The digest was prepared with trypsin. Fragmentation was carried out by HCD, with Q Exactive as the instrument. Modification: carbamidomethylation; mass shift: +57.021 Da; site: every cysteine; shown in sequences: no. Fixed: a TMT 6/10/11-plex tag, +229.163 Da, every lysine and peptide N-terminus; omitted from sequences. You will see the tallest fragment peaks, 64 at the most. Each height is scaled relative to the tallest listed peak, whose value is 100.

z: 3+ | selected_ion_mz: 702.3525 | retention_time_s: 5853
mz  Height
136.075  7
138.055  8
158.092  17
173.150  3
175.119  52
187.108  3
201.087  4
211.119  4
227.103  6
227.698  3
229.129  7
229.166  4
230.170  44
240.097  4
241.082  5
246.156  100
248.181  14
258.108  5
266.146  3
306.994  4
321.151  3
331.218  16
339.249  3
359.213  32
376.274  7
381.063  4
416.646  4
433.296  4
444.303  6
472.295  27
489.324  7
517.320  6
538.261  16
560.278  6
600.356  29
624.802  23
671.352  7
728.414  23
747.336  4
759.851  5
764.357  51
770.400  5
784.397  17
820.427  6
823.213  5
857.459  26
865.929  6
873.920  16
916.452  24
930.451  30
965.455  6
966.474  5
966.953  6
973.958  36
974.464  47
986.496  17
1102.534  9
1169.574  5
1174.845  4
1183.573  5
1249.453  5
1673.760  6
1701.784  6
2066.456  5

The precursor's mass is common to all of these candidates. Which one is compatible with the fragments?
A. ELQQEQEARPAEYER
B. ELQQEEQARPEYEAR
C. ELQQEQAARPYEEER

(B)
Match counts for b and y ions: 10 for A, 17 for B and 8 for C.

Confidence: 0.99
Interpreted peaks: 136.075 [immonium Y], 158.092 [y1-NH3], 175.119 [y1], 201.087 [int. EA], 227.103 [int. PE], 229.129 [y2-NH3], 230.170 [whole tag], 240.097 [int. QE-H2O], 246.156 [y2], 258.108 [int. QE], 331.218 [a1], 359.213 [b1], 444.303 [a2], 472.295 [b2], 538.261 [y4], 560.278 [y9(2+)], 600.356 [b3], 624.802 [y10(2+)], 671.352 [b9(2+)], 728.414 [b4], 747.336 [y6-NH3], 764.357 [y6], 784.397 [b11(2+)], 857.459 [b5], 865.929 [b12(2+)], 873.920 [y14(2+)], 930.451 [b13(2+)], 974.464 [y8-NH3], 986.496 [b6], 1102.534 [y9-NH3]